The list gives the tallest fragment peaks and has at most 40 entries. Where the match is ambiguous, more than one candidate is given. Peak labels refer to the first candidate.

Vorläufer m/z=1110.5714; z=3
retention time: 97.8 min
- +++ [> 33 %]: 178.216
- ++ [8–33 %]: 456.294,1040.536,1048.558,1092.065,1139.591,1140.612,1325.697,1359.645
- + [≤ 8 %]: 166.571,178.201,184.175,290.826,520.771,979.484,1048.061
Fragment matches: {"y4": 456.294, "y9": 1040.536, "y9 2+": 520.771, "y10": 1139.591, "y11": 1325.697, "y19 2+": 1048.061, "y19 2+ isotope": 1048.558}
Best match: ISGIK[GG]DFSWSPGGNIIAFWVPEDKDIPAR - 0.60 or other - 0.40
Measured neutral mass: 3328.692 Da

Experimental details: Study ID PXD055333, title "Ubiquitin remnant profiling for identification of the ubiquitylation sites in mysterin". organism=Homo sapiens. Conditions of this sample: strain: HEK293T; material: cells; genotype: mysterin wild type overexpression; extract: K-ε-GG ubiquitin remnant peptide enrichment. The proteins underwent trypsin digestion. Spectra were acquired by HCD fragmentation; the instrument was Orbitrap Fusion Lumos.